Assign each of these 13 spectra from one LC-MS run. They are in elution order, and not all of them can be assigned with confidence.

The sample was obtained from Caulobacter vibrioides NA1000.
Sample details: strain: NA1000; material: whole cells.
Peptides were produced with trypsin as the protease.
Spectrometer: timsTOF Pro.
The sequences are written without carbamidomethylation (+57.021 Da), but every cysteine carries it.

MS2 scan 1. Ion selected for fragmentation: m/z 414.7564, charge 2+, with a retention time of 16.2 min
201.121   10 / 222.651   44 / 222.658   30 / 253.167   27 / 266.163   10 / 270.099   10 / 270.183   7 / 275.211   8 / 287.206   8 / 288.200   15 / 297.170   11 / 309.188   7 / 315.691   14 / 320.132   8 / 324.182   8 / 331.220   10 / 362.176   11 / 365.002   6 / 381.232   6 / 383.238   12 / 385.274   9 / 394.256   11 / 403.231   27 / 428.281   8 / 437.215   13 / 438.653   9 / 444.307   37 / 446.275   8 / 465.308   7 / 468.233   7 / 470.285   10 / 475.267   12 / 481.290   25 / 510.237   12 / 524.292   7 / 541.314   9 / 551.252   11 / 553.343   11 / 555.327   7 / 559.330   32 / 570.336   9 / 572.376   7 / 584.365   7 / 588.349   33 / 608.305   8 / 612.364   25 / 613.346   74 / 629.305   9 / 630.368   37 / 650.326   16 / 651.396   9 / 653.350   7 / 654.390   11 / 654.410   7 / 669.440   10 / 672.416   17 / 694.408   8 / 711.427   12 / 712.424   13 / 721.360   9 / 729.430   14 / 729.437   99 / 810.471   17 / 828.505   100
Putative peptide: VVADLRR
Confidence in the match: probable
Other possibilities: -
Fragment annotation:
201.121   10 [none] / 222.651   44 [none] / 222.658   30 [none] / 253.167   27 [none] / 266.163   10 [none] / 270.099   10 [none] / 270.183   7 [b3] / 275.211   8 [none] / 287.206   8 [none] / 288.200   15 [none] / 297.170   11 [none] / 309.188   7 [none] / 315.691   14 [y5++] / 320.132   8 [none] / 324.182   8 [none] / 331.220   10 [y2] / 362.176   11 [none] / 365.002   6 [none] / 381.232   6 [none] / 383.238   12 [none] / 385.274   9 [none] / 394.256   11 [none] / 403.231   27 [none] / 428.281   8 [none] / 437.215   13 [none] / 438.653   9 [none] / 444.307   37 [y3] / 446.275   8 [none] / 465.308   7 [none] / 468.233   7 [none] / 470.285   10 [none] / 475.267   12 [none] / 481.290   25 [none] / 510.237   12 [none] / 524.292   7 [none] / 541.314   9 [y4-H2O] / 551.252   11 [none] / 553.343   11 [none] / 555.327   7 [none] / 559.330   32 [y4] / 570.336   9 [none] / 572.376   7 [none] / 584.365   7 [none] / 588.349   33 [none] / 608.305   8 [none] / 612.364   25 [y5-H2O] / 613.346   74 [y5-NH3] / 629.305   9 [none] / 630.368   37 [y5] / 650.326   16 [none] / 651.396   9 [none] / 653.350   7 [none] / 654.390   11 [b6] / 654.410   7 [none] / 669.440   10 [none] / 672.416   17 [none] / 694.408   8 [none] / 711.427   12 [y6-H2O] / 712.424   13 [y6-NH3] / 721.360   9 [none] / 729.430   14 [none] / 729.437   99 [y6] / 810.471   17 [none] / 828.505   100 [prec]

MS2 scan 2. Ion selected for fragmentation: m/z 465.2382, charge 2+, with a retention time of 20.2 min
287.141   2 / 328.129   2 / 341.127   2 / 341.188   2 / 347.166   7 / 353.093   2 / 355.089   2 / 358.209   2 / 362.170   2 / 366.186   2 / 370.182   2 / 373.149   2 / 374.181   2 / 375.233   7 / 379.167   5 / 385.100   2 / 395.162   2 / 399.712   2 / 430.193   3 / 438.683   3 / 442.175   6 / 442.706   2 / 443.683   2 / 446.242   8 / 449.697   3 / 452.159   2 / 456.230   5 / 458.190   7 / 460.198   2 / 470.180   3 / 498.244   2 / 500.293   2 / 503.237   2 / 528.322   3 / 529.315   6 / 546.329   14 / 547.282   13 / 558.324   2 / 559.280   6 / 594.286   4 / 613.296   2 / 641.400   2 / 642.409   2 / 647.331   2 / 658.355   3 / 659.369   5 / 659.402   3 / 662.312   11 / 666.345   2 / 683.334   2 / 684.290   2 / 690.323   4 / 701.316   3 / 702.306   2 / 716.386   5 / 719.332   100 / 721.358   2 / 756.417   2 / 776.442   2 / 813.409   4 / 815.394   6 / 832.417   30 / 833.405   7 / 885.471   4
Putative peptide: unknown

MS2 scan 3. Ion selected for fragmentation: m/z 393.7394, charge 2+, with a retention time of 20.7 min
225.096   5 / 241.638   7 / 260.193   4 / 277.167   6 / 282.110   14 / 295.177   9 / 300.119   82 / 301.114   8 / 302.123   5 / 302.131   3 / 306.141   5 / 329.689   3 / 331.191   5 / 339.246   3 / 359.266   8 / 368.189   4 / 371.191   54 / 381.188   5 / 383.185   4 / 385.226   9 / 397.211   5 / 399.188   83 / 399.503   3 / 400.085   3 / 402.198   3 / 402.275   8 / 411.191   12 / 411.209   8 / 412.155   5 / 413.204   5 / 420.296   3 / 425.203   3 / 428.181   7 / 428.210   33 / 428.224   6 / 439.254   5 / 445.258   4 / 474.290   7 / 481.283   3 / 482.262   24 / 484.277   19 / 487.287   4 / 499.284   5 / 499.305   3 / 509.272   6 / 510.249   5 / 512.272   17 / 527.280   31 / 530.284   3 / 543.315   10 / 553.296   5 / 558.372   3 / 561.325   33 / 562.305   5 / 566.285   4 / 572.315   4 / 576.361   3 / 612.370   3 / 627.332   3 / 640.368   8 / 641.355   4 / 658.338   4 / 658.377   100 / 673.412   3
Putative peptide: unidentified

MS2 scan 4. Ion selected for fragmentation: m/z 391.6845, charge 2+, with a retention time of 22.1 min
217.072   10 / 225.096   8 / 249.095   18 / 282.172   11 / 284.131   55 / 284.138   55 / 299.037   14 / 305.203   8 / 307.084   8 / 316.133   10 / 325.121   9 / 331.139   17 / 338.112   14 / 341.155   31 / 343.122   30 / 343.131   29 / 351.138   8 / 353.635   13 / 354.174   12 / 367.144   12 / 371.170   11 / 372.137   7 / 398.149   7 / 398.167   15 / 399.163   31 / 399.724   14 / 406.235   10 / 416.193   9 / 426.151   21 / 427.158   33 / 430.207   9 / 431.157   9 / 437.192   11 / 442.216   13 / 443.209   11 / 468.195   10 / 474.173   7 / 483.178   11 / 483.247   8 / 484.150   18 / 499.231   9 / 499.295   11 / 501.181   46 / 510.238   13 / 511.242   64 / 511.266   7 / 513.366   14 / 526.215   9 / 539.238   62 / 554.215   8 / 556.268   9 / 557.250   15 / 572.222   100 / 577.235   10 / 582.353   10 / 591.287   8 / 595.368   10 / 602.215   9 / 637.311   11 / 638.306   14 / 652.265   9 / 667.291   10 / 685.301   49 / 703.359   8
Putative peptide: ACASAFR
Confidence in the match: unlikely
Other possibilities: -
Fragment annotation:
217.072   10 [none] / 225.096   8 [none] / 249.095   18 [none] / 282.172   11 [none] / 284.131   55 [none] / 284.138   55 [none] / 299.037   14 [none] / 305.203   8 [none] / 307.084   8 [none] / 316.133   10 [none] / 325.121   9 [none] / 331.139   17 [none] / 338.112   14 [none] / 341.155   31 [none] / 343.122   30 [none] / 343.131   29 [none] / 351.138   8 [none] / 353.635   13 [none] / 354.174   12 [none] / 367.144   12 [none] / 371.170   11 [none] / 372.137   7 [b4-H2O] / 398.149   7 [none] / 398.167   15 [none] / 399.163   31 [none] / 399.724   14 [none] / 406.235   10 [none] / 416.193   9 [none] / 426.151   21 [none] / 427.158   33 [none] / 430.207   9 [none] / 431.157   9 [none] / 437.192   11 [none] / 442.216   13 [none] / 443.209   11 [none] / 468.195   10 [none] / 474.173   7 [none] / 483.178   11 [none] / 483.247   8 [none] / 484.150   18 [none] / 499.231   9 [none] / 499.295   11 [none] / 501.181   46 [none] / 510.238   13 [none] / 511.242   64 [none] / 511.266   7 [none] / 513.366   14 [none] / 526.215   9 [none] / 539.238   62 [none] / 554.215   8 [none] / 556.268   9 [none] / 557.250   15 [none] / 572.222   100 [none] / 577.235   10 [none] / 582.353   10 [none] / 591.287   8 [none] / 595.368   10 [none] / 602.215   9 [none] / 637.311   11 [none] / 638.306   14 [none] / 652.265   9 [none] / 667.291   10 [none] / 685.301   49 [none] / 703.359   8 [none]

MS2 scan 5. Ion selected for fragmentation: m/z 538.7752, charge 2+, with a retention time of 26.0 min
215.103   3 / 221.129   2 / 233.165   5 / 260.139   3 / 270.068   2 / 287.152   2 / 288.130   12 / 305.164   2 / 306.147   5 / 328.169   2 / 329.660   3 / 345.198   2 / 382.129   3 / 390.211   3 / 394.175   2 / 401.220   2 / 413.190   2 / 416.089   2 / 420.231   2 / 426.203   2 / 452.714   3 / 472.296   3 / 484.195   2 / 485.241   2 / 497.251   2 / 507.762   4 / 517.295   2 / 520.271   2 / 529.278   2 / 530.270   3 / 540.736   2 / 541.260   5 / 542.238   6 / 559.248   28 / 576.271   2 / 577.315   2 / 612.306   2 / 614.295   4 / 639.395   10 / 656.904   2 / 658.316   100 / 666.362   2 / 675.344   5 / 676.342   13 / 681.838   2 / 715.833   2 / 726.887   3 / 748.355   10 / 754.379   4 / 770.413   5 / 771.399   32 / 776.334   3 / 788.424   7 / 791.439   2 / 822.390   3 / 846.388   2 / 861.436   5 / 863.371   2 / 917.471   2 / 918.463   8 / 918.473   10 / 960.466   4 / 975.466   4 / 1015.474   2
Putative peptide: unidentified

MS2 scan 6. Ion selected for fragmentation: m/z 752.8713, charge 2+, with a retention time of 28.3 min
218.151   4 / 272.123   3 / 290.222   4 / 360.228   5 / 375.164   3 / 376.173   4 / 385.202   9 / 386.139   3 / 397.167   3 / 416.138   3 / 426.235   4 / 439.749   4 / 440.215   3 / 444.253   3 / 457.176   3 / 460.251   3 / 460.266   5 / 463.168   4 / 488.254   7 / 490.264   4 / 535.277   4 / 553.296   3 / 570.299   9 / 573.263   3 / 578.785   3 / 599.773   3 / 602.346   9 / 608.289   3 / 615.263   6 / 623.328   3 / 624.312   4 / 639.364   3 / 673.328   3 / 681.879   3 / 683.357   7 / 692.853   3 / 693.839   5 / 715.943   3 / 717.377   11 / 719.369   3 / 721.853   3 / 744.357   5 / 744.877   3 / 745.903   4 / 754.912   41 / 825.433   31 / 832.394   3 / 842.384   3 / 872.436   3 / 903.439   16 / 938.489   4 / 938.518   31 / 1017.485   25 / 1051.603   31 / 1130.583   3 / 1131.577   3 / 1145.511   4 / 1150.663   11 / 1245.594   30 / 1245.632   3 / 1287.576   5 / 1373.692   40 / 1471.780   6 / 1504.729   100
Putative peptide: no reliable match

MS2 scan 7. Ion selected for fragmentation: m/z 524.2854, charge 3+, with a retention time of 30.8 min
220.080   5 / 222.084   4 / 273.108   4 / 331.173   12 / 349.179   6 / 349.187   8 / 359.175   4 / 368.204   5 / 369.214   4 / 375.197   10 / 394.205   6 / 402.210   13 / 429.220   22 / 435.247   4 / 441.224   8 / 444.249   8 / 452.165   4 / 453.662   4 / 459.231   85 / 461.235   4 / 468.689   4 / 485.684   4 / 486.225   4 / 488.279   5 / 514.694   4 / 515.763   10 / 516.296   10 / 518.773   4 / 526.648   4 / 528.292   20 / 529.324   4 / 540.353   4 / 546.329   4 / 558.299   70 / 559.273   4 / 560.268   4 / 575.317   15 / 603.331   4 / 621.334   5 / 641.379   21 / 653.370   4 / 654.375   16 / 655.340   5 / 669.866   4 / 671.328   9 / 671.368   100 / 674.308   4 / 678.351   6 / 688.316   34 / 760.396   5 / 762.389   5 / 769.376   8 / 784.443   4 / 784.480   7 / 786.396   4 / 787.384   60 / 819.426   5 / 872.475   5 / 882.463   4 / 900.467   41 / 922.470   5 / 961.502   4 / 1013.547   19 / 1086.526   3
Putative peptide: unassigned

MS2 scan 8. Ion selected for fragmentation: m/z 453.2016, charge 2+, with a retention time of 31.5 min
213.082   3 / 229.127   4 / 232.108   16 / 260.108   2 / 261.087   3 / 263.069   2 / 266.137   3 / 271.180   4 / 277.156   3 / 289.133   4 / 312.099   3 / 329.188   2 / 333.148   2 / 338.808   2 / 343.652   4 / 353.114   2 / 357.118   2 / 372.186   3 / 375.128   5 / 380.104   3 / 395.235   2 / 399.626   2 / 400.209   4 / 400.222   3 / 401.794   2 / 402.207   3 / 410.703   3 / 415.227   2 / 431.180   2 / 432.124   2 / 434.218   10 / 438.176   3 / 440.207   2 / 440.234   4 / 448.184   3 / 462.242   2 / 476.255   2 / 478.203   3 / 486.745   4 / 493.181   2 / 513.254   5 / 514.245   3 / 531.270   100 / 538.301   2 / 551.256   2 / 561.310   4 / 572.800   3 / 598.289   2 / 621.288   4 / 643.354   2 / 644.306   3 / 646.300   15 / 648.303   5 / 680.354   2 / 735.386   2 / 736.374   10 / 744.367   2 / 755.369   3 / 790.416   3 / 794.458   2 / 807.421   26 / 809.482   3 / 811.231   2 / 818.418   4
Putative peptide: DEQSSPSR
Confidence in the match: possible
Other possibilities: -
Fragment annotation:
213.082   3 [none] / 229.127   4 [none] / 232.108   16 [none] / 260.108   2 [none] / 261.087   3 [none] / 263.069   2 [none] / 266.137   3 [none] / 271.180   4 [none] / 277.156   3 [none] / 289.133   4 [none] / 312.099   3 [none] / 329.188   2 [none] / 333.148   2 [none] / 338.808   2 [none] / 343.652   4 [none] / 353.114   2 [none] / 357.118   2 [none] / 372.186   3 [none] / 375.128   5 [none] / 380.104   3 [none] / 395.235   2 [none] / 399.626   2 [none] / 400.209   4 [none] / 400.222   3 [none] / 401.794   2 [none] / 402.207   3 [none] / 410.703   3 [none] / 415.227   2 [none] / 431.180   2 [none] / 432.124   2 [none] / 434.218   10 [none] / 438.176   3 [none] / 440.207   2 [none] / 440.234   4 [none] / 448.184   3 [none] / 462.242   2 [none] / 476.255   2 [none] / 478.203   3 [none] / 486.745   4 [none] / 493.181   2 [none] / 513.254   5 [none] / 514.245   3 [none] / 531.270   100 [none] / 538.301   2 [none] / 551.256   2 [none] / 561.310   4 [none] / 572.800   3 [none] / 598.289   2 [none] / 621.288   4 [none] / 643.354   2 [none] / 644.306   3 [y6-NH3] / 646.300   15 [none] / 648.303   5 [none] / 680.354   2 [none] / 735.386   2 [none] / 736.374   10 [none] / 744.367   2 [none] / 755.369   3 [none] / 790.416   3 [none] / 794.458   2 [none] / 807.421   26 [none] / 809.482   3 [none] / 811.231   2 [none] / 818.418   4 [none]

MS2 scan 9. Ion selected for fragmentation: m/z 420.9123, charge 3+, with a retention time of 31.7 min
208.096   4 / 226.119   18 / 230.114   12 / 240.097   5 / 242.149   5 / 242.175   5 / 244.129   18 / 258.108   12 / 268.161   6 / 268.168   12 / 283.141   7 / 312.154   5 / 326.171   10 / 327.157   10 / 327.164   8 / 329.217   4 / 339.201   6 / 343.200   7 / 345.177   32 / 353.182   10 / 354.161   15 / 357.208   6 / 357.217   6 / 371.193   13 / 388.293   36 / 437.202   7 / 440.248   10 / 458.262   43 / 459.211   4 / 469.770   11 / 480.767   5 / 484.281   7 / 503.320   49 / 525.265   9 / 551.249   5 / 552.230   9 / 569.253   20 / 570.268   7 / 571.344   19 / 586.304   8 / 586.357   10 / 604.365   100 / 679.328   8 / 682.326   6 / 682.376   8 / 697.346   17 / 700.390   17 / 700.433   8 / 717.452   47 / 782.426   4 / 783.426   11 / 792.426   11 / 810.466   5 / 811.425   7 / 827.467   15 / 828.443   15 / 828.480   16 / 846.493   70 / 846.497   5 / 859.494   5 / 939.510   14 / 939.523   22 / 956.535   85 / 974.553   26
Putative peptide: unidentified
Several fragments fit a peptide of similar m/z: ATIQELTDKIK, charge 3, m/z 420.58; its peaks: y3 388.293, y4 503.320, y5 604.365, y6 717.452, y7 846.493, y8 974.553

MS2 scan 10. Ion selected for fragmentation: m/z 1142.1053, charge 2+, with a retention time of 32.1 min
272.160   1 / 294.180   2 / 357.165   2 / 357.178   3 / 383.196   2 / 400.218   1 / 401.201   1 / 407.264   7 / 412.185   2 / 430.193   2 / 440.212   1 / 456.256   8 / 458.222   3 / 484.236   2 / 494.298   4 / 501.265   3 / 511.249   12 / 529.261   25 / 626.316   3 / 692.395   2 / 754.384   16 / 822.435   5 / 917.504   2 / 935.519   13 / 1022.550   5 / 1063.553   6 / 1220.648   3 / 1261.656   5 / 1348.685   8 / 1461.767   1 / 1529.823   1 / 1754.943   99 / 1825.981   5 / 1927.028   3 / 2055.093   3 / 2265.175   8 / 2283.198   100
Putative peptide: unidentified

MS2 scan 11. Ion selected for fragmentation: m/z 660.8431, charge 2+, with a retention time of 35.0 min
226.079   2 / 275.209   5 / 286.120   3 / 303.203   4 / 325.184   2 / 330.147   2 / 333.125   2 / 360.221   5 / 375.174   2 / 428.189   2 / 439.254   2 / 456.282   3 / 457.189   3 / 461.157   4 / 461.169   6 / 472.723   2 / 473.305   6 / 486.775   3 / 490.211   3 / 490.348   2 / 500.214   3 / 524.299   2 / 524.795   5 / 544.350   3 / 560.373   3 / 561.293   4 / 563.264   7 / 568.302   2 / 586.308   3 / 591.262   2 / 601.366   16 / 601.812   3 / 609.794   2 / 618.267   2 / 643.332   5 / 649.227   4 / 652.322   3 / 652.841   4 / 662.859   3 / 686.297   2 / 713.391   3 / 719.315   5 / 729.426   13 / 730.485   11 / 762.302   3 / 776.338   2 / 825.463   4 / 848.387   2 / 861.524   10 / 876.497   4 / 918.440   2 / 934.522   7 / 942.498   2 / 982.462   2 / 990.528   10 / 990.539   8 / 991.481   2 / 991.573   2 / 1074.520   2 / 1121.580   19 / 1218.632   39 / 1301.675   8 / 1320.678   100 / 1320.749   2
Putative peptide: no reliable match
Several fragments fit a peptide of similar m/z: TPMGGFQGALGGVK, charge 2, m/z 660.34; its peaks: y3 303.203, b3 330.147, y4 360.221, y5 473.305, b6 591.262, y7 601.366, b7 719.315, y8 729.426, b8 776.338, y9 876.497, y11 990.539, y12 1121.580, y13 1218.632

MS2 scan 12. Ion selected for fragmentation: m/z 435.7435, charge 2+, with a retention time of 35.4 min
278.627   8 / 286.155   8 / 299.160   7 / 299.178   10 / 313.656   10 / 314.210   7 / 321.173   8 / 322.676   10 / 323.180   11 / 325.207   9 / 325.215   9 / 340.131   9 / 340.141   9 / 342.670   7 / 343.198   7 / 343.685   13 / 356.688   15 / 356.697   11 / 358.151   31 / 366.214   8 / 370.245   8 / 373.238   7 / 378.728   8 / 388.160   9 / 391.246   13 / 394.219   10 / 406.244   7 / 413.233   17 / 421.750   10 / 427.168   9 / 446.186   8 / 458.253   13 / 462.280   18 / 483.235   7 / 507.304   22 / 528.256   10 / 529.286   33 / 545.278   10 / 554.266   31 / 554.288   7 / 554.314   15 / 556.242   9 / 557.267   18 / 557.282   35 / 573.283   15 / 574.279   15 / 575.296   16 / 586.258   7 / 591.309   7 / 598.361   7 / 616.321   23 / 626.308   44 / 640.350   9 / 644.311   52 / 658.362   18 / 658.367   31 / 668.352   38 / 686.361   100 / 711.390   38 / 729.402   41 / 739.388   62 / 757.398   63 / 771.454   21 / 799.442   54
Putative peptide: LAVSSTHR
Confidence in the match: possible
Other possibilities: -
Fragment annotation:
278.627   8 [none] / 286.155   8 [none] / 299.160   7 [none] / 299.178   10 [none] / 313.656   10 [none] / 314.210   7 [none] / 321.173   8 [none] / 322.676   10 [none] / 323.180   11 [none] / 325.207   9 [none] / 325.215   9 [none] / 340.131   9 [none] / 340.141   9 [none] / 342.670   7 [none] / 343.198   7 [none] / 343.685   13 [y6++] / 356.688   15 [none] / 356.697   11 [none] / 358.151   31 [none] / 366.214   8 [none] / 370.245   8 [none] / 373.238   7 [none] / 378.728   8 [none] / 388.160   9 [none] / 391.246   13 [none] / 394.219   10 [none] / 406.244   7 [none] / 413.233   17 [none] / 421.750   10 [none] / 427.168   9 [none] / 446.186   8 [none] / 458.253   13 [none] / 462.280   18 [none] / 483.235   7 [y4-NH3] / 507.304   22 [none] / 528.256   10 [none] / 529.286   33 [none] / 545.278   10 [none] / 554.266   31 [none] / 554.288   7 [none] / 554.314   15 [none] / 556.242   9 [none] / 557.267   18 [none] / 557.282   35 [none] / 573.283   15 [none] / 574.279   15 [none] / 575.296   16 [none] / 586.258   7 [none] / 591.309   7 [none] / 598.361   7 [none] / 616.321   23 [none] / 626.308   44 [none] / 640.350   9 [none] / 644.311   52 [none] / 658.362   18 [none] / 658.367   31 [none] / 668.352   38 [y6-H2O] / 686.361   100 [y6] / 711.390   38 [none] / 729.402   41 [none] / 739.388   62 [y7-H2O] / 757.398   63 [y7] / 771.454   21 [none] / 799.442   54 [none]

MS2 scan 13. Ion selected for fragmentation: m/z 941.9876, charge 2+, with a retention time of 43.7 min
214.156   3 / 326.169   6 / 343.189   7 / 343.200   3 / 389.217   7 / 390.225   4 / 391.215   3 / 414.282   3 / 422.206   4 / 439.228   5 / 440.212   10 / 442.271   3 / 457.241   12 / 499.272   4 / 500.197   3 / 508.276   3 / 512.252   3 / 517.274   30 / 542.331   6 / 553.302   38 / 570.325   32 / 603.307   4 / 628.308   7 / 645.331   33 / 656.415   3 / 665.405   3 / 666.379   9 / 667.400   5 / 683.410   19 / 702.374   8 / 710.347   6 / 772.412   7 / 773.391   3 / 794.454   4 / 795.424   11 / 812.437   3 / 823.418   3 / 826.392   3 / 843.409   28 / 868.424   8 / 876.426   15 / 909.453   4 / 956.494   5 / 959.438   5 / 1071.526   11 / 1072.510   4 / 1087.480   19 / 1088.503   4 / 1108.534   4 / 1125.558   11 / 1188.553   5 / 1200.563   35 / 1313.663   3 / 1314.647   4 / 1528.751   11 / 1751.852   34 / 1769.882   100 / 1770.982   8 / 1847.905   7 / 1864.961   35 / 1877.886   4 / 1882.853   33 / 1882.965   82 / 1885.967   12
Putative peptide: not identified